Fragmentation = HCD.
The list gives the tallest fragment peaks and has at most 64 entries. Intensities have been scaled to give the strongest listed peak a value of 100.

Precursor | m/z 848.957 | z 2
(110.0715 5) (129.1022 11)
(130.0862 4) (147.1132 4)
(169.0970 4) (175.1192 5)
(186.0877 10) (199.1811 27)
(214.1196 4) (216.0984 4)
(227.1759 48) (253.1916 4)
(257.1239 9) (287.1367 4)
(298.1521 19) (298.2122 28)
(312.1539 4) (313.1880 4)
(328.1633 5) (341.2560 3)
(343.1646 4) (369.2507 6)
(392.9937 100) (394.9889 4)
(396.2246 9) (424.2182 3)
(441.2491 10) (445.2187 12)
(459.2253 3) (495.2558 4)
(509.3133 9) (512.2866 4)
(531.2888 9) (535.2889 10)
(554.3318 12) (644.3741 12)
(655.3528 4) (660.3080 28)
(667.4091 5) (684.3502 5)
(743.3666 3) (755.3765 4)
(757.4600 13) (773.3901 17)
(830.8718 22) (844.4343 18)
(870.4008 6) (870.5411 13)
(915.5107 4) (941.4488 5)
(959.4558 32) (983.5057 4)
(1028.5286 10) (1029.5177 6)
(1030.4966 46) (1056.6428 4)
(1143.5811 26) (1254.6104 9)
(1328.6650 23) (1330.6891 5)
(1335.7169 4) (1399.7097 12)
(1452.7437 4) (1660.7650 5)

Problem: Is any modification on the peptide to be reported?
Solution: None to report.

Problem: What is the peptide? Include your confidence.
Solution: {"LLAAGQLADALSQFHAA": 0.99}

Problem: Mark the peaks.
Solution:
110.07: imm(H)
186.09: GQ internal
199.18: a2
216.10: SQ internal
227.18: b2
257.12: AGQ internal
298.15: y3
298.21: b3
313.19: QLA internal
328.16: AAGQ internal
341.26: a4
369.25: b4
445.22: y4
554.33: b6
660.31: y6
667.41: b7
755.38: y7-H2O
773.39: y7
844.43: y8
941.45: y9-H2O
959.46: y9
1030.50: y10
1143.58: y11
1254.61: y12-NH3
1328.67: y13
1399.71: y14
1452.74: y15-H2O

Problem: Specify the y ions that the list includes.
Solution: y3, y4, y6, y7, y8, y9, y10, y11, y13 and y14.

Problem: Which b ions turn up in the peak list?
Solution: b2, b3, b4, b6 and b7.

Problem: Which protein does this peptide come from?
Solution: DnaJ homolog subfamily C member 3 (DNAJC3, Q13217), residues 47 to 63.

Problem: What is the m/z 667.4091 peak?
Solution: m/z: 667.4091 | Ion: b7 | Description: the first 7 residues (LLAAGQL), charge 1+